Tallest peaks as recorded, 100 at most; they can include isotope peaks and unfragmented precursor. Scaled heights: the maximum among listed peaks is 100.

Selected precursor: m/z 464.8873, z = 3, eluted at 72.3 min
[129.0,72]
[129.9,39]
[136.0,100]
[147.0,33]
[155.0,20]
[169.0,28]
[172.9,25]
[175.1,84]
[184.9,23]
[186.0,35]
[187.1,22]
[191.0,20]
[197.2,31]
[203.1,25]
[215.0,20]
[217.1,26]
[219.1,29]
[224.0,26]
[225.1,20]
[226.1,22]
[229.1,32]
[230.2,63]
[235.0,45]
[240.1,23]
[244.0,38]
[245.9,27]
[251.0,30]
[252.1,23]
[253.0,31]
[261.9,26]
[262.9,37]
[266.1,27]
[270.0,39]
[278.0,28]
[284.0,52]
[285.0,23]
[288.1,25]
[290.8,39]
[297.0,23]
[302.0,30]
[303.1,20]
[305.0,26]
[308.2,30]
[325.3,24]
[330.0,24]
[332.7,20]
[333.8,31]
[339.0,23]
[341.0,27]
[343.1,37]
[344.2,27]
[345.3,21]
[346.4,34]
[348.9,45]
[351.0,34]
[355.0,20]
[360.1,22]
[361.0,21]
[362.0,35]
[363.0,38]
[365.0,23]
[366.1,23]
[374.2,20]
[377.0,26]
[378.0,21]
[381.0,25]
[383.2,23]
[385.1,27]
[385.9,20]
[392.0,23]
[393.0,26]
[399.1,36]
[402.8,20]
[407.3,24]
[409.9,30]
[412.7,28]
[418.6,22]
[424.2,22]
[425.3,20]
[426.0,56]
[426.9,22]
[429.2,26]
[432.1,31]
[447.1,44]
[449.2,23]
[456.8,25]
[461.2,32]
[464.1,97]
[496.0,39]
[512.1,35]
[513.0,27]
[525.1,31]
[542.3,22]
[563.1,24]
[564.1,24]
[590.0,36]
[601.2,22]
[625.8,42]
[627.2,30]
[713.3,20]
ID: ATPTPFTPEM[+15.9949]ER, 0.60; alternatively M[+15.9949]DYVEINIDHK, 0.15
Identified fragments, assuming the first:
175.1	y1
512.1	y8 2+
308.2	b6 2+
407.3	b8 2+

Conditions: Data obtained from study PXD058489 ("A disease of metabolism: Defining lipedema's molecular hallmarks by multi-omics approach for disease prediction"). Species of origin: Homo sapiens. Sample details: run type: fraction series; material: subcutaneous adipose tissue; fraction: gel slice 1. Protein digestion was performed with trypsin. Recorded on Orbitrap Fusion Lumos. Fragments were measured at unit resolution, so match them within 0.5 m/z.